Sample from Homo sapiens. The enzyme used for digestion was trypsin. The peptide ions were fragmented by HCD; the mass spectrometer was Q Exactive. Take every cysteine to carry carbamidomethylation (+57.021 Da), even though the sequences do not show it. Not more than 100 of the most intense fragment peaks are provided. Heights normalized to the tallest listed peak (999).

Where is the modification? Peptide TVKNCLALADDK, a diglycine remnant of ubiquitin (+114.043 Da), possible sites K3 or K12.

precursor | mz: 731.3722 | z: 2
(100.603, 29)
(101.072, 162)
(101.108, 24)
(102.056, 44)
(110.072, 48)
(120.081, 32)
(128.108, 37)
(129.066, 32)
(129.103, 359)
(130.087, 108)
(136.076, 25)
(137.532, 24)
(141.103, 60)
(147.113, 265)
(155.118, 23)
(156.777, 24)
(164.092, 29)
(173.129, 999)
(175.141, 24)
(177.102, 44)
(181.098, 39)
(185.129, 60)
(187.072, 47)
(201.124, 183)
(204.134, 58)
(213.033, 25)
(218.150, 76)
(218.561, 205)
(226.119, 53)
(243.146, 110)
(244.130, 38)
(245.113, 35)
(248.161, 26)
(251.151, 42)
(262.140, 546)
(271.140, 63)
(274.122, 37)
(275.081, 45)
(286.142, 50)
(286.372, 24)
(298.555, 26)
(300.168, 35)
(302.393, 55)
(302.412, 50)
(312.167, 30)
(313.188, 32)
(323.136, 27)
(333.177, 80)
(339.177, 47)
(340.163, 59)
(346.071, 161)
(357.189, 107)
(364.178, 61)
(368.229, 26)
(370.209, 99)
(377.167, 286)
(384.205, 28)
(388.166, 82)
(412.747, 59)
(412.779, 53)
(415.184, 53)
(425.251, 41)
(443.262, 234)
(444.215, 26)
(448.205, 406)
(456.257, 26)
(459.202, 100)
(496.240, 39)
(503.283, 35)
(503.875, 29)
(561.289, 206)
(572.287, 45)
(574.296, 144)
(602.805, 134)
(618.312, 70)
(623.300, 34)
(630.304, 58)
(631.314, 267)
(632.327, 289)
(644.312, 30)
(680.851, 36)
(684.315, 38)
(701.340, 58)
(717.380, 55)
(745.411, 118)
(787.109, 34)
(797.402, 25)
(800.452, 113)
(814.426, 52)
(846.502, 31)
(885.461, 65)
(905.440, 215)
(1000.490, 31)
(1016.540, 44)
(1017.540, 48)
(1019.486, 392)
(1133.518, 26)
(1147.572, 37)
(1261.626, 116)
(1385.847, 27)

The site is K3, and the peptide is written TVK(+114.04)NCLALADDK. It is K3, and not K12, that fits y(2) at 262.140, y(4) at 448.205 and y(6) at 632.327.

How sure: firm
Fragment matches: imm. K = 101.108, y(1)-H2O = 129.103, y(1)-NH3 = 130.087, y(1) = 147.113, a(2) = 173.129, int(LA) = 185.129, int(AD) = 187.072, b(2) = 201.124, y(2)-H2O = 244.130, y(2)-NH3 = 245.113, y(2) = 262.140, int(CL) = 274.122, int(NC) = 275.081, int(K(+114.04)N) = 357.189, y(3) = 377.167, int(NCL) = 388.166, int(LADD) = 415.184, b(3)-H2O = 425.251, b(3) = 443.262, y(8)-H2O++ = 444.215, y(4) = 448.205, int(VK(+114.04)N) = 456.257, int(NCLA) = 459.202, y(5) = 561.289, int(K(+114.04)NCL) = 630.304, y(10)++ = 631.314, y(6) = 632.327, y(11)++ = 680.851, y(7) = 745.411, y(8) = 905.440, y(9) = 1019.486, y(10) = 1261.626